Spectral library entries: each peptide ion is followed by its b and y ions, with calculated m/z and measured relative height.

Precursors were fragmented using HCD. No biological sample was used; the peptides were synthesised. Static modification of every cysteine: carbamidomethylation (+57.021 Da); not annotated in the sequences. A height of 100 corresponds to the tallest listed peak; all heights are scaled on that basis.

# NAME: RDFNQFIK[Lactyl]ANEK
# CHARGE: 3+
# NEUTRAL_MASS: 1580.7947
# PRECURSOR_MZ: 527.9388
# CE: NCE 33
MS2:
147.1128 17 y1,
267.1270 17 b4 2+,
272.1353 20 b2,
276.1554 8 y2,
331.1562 10 b5 2+,
331.1794 4 y5 2+,
387.7214 9 y6 2+,
390.1983 25 y3,
404.6905 2 b6 2+,
419.2037 41 b3,
461.2325 62 b7 2+,
461.2354 62 y4,
533.2466 60 b4,
661.3052 100 b5,
661.3515 99 y5,
774.4356 74 y6,
808.3737 44 b6,
921.5040 22 y7
$$$$

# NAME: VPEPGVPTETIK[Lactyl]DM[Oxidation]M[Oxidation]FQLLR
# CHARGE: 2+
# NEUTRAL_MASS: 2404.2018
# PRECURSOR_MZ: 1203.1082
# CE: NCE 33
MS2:
175.1190 45 y1,
197.1284 44 b2,
288.2030 12 y2,
326.1711 50 b3,
401.2871 14 y3,
480.2453 100 b5,
579.3137 79 b6,
913.9550 26 y14 2+,
970.4849 11 y7,
1040.5262 26 y17 2+,
1285.6279 20 y9,
1435.7314 15 b13,
1826.9027 34 y14
$$$$

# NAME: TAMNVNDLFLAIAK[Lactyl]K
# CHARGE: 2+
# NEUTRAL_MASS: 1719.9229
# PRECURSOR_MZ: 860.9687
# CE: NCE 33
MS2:
147.1128 22 y1,
173.0921 76 b2,
304.1326 22 b3,
347.2289 66 y2,
418.1755 36 b4,
418.2660 100 y3,
517.2439 23 b5,
531.3501 46 y4,
602.3872 62 y5,
631.2868 3 b6,
715.4713 43 y6,
862.5397 56 y7,
975.6237 31 y8,
1006.4662 3 b9,
1090.6506 29 y9,
1204.6936 88 y10,
1303.7620 24 y11,
1417.8049 21 y12,
1548.8455 5 y13
$$$$

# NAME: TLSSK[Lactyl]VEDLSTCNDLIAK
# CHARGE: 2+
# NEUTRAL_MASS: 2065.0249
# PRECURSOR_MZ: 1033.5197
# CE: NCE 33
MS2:
147.1128 46 y1,
215.1390 99 b2,
218.1499 100 y2,
302.1711 30 b3,
331.2340 32 y3,
444.3181 67 y4,
559.3450 26 y5,
589.3192 32 b5,
673.3879 23 y6,
688.3876 13 b6
$$$$

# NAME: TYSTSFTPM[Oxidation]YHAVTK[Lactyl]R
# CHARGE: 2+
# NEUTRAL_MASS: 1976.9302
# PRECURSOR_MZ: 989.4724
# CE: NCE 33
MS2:
175.1190 20 y1,
265.1183 47 b2,
352.1503 17 b3,
375.2350 12 y2,
476.2827 42 y3,
547.2766 9 y8 2+,
575.3511 27 y4,
595.8030 65 y9 2+,
646.3268 10 y10 2+,
646.3882 55 y5,
763.3770 7 y12 2+,
783.4471 51 y6,
857.4169 10 y14 2+,
946.5105 33 y7,
1093.5459 7 y8,
1190.5986 100 y9,
1291.6464 35 y10,
1438.7147 13 y11,
1525.7468 12 y12
$$$$

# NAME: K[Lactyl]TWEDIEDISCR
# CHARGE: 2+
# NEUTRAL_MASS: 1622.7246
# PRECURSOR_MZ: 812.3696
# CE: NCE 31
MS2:
175.1190 100 y1,
302.1711 86 b2,
488.2504 68 b3,
661.7877 38 y10 2+,
732.3199 31 b5,
974.4465 4 b7,
1089.4735 3 b8,
1136.4888 5 y9,
1289.5896 3 b10
$$$$

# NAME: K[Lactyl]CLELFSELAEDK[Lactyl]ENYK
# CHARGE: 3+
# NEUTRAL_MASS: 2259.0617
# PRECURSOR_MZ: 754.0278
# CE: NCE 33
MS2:
147.1128 15 y1,
310.1761 20 y2,
424.2191 35 y3,
553.2617 27 y4,
753.3777 52 y5,
868.4047 55 y6,
950.4647 10 b7,
997.4473 76 y7,
1068.4844 100 y8,
1181.5685 23 y9,
1310.6111 5 y10
$$$$

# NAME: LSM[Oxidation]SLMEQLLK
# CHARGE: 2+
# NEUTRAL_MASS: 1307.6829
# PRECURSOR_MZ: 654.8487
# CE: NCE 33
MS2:
147.1128 85 y1,
201.1234 27 b2,
260.1969 31 y2,
348.1588 15 b3,
373.2809 16 y3,
381.2149 7 y6 2+,
435.1908 11 b4,
501.3395 20 y4,
548.2748 6 b5,
630.3821 33 y5,
761.4226 87 y6,
874.5067 38 y7,
936.4165 8 b8,
961.5387 100 y8,
1108.5741 9 y9,
1195.6061 13 y10
$$$$

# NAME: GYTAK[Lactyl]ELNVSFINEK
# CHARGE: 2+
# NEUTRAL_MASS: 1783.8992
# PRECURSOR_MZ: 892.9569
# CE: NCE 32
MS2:
147.1128 27 y1,
221.0921 49 b2,
276.1554 30 y2,
322.1397 53 b3,
390.1983 100 y3,
393.1768 14 b4,
418.7292 1 y7 2+,
503.2824 54 y4,
593.2930 15 b5,
596.8140 1 y10 2+,
650.3508 38 y5,
696.8721 7 y11 2+,
698.3614 1 b12 2+,
722.3356 9 b6,
737.3828 99 y6,
819.9041 1 b14 2+,
835.4196 8 b7,
836.4512 29 y7,
949.4625 1 b8,
950.4942 60 y8,
1048.5310 7 b9,
1063.5782 67 y9,
1192.6208 62 y10,
1282.6313 1 b11,
1392.7369 30 y11,
1395.7155 1 b12,
1463.7740 12 y12,
1564.8217 1 y13
$$$$